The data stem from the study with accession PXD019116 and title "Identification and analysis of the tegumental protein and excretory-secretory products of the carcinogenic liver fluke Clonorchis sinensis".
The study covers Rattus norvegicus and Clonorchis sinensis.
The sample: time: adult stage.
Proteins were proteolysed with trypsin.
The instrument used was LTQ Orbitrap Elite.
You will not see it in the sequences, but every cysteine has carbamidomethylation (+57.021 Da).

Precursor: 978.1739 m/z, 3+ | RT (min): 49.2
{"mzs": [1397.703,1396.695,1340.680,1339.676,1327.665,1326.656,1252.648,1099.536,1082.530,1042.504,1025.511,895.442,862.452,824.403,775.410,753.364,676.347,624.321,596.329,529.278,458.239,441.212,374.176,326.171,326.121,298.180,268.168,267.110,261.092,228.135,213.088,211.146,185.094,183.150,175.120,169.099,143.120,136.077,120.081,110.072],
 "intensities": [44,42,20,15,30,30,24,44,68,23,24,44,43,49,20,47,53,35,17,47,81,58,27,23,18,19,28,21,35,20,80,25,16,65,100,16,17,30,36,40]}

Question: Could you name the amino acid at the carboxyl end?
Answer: Residue: arginine (R).

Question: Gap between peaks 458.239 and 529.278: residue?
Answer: Taking the difference yields 71.039, in agreement with alanine (A), residue mass 71.037.

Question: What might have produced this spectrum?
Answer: MELLHEAAFGLNPLGSGLGYSVFAPADR
Confidence: confident

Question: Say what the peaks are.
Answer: 175.120 (y1), 458.239 (y4), 1082.530 (y10), 183.150 (int. PL-CO), 441.212 (y4-NH3), 676.347 (y6), 824.403 (b7), 529.278 (y5), 753.364 (b6), 1397.703 (y14 M+1), 895.442 (b8), 1099.536 (b10), 862.452 (y8), 1396.695 (y14), 110.072 (imm(H)), 120.081 (imm(F)), 261.092 (b2), 624.321 (b5), 136.077 (imm(Y)), 1327.665 (b12 M+1), 1326.656 (b12), 268.168 (int. PLG), 374.176 (b3), 211.146 (int. PL), 1025.511 (y9), 1252.648 (y12), 1042.504 (b9), 267.110 (int. HE), 775.410 (y7), 1340.680 (y13 M+1), 228.135 (int. LN), 596.329 (a5), 169.099 (int. AP), 1339.676 (y13)